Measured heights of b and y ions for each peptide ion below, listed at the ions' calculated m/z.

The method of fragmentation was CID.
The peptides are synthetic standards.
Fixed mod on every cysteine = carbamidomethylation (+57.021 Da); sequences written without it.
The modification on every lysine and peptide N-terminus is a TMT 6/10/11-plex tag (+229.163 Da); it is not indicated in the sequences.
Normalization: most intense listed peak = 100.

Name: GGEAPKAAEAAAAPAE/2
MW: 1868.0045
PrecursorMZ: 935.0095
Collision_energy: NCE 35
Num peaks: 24
316.150 2 y3
458.225 1 y5
473.256 1 b3
544.293 3 b4
570.843 4 b8(2+)
635.364 6 b9(2+)
641.346 1 b5
670.882 7 b10(2+)
706.401 17 b11(2+)
729.341 2 y8
741.919 35 b12(2+)
763.407 8 y14(2+)
777.438 100 b13(2+)
791.917 4 y15(2+)
800.378 2 y9
825.964 4 b14(2+)
861.483 23 b15(2+)
871.416 36 y10
998.604 2 b6
1269.720 2 b9
1396.763 1 y13
1411.795 2 b11
1482.832 2 b12
1553.869 6 b13

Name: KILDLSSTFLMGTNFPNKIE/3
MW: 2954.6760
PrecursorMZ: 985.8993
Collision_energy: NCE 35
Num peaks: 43
415.253 2 y5(2+)
464.815 10 b4(2+)
488.787 2 y6(2+)
521.357 3 b5(2+)
564.873 3 b6(2+)
587.428 2 b1
608.389 3 b7(2+)
618.402 2 y3
624.843 2 y9(2+)
658.913 8 b8(2+)
690.363 3 y10(2+)
700.512 1 b2
732.445 29 y4
746.905 3 y11(2+)
788.989 100 b10(2+)
813.596 3 b3
820.439 5 y12(2+)
829.498 71 y5
854.510 54 b11(2+)
883.020 32 b12(2+)
914.479 2 y14(2+)
928.623 7 b4
933.544 25 b13(2+)
957.995 6 y15(2+)
976.567 9 y6
990.566 12 b14(2+)
1041.707 5 b5
1064.100 97 b15(2+)
1090.609 15 y7
1112.626 2 b16(2+)
1128.739 2 b6
1169.648 3 b17(2+)
1191.657 9 y8
1215.771 2 b7
1248.679 26 y9
1316.819 2 b8
1348.277 2 b18(2+)
1379.719 12 y10
1463.887 3 b9
1492.803 3 y11
1576.971 5 b10
1708.012 4 b11
1765.033 1 b12

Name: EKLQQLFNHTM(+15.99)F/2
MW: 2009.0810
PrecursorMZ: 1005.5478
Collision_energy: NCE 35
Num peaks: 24
359.213 4 b1
414.169 2 y3
551.228 9 y4
599.882 11 b6(2+)
647.816 5 y10(2+)
665.271 11 y5
673.416 13 b7(2+)
716.471 16 b2
730.437 33 b8(2+)
798.967 100 b9(2+)
812.340 13 y6
826.445 20 y11(2+)
829.555 13 b3
849.491 84 b10(2+)
923.008 69 b11(2+)
925.424 9 y7
957.613 24 b4
1085.672 25 b5
1181.541 2 y9
1198.756 35 b6
1294.625 2 y10
1345.824 42 b7
1459.867 40 b8
1596.926 5 b9

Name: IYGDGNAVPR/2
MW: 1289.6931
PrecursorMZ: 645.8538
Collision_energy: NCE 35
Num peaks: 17
272.172 8 y2
343.254 21 b1
371.240 3 y3
442.277 2 y4
506.318 9 b2
556.320 1 y5
563.339 4 b3
613.342 100 y6
678.366 83 b4
728.369 3 y7
735.387 2 b5
785.390 14 y8
849.430 8 b6
920.468 21 b7
948.453 45 y9
1019.536 28 b8
1116.589 5 b9

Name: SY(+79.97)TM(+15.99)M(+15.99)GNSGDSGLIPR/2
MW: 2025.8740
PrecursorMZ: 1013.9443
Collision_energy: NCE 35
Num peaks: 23
385.256 9 y3
498.340 2 y4
555.361 4 y5
560.232 2 b2
642.393 100 y6
661.280 3 b3
757.420 3 y7
808.315 3 b4
814.442 6 y8
855.847 2 y15(2+)
901.474 28 y9
955.350 22 b5
1072.538 8 y11
1126.415 5 b7
1213.447 1 b8
1219.574 4 y12
1270.468 2 b9
1366.609 2 y13
1385.495 44 b10
1467.657 1 y14
1642.633 6 b13
1755.717 21 b14
1852.770 1 b15

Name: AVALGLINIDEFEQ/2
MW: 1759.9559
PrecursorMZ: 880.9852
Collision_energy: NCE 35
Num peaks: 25
276.119 4 y2
301.207 5 b1
400.276 16 b2
423.187 12 y3
471.313 20 b3
552.230 6 y4
584.397 24 b4
641.418 6 b5
667.257 43 y5
754.502 43 b6
780.341 12 y6
867.586 92 b7
894.384 33 y7
981.629 22 b8
1007.468 24 y8
1094.714 100 b9
1120.552 4 y9
1177.573 18 y10
1209.740 12 b10
1290.658 14 y11
1338.783 28 b11
1361.695 14 y12
1460.763 4 y13
1485.851 27 b12
1614.894 19 b13